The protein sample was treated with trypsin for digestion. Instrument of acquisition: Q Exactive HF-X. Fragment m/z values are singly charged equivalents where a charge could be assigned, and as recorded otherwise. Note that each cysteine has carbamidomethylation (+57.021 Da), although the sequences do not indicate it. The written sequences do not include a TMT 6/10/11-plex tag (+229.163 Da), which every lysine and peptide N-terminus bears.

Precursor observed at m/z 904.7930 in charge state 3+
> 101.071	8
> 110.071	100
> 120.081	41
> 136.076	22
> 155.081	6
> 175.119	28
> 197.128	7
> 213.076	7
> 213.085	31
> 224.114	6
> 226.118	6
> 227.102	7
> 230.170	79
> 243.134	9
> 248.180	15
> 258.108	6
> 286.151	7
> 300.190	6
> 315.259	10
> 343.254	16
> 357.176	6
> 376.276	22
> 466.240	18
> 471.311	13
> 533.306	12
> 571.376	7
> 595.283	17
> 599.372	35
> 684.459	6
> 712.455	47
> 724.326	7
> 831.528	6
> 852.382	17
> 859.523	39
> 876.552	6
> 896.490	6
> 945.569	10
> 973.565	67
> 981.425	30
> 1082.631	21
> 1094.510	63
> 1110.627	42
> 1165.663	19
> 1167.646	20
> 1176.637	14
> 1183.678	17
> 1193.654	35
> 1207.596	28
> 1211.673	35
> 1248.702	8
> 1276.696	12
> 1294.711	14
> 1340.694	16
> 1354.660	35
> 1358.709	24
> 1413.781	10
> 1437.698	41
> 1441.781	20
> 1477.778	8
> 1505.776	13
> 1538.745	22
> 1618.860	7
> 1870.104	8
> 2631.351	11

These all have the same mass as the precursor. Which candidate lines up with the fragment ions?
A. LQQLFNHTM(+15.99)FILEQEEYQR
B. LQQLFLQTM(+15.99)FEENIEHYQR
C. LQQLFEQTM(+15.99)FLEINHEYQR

A. Number of matched b and y ions: 20 for A, 7 for B and 8 for C.

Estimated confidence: 99%
Annotation:
175.119,y1
466.240,y3
595.283,y4
724.326,y5
852.382,y6
981.425,y7
1094.510,y8
1207.596,y9
1354.660,y10
343.254,b1
471.311,b2
599.372,b3
712.455,b4
859.523,b5
973.565,b6
1110.627,b7
1211.673,b8
1358.709,b9
1505.776,b10
1618.860,b11
286.151,y2-NH3
1437.698,y11-CH4SO
1538.745,y12-CH4SO
1193.654,b8-H2O
1294.711,b9-CH4SO
1340.694,b9-H2O
1441.781,b10-CH4SO
315.259,a1
571.376,a3
684.459,a4
831.528,a5
945.569,a6
1082.631,a7
1183.678,a8
1477.778,a10
243.134,internal LE
258.108,internal EQ
101.071,imm Q
110.071,imm H
120.081,imm F
136.076,imm Y
230.170,intact tag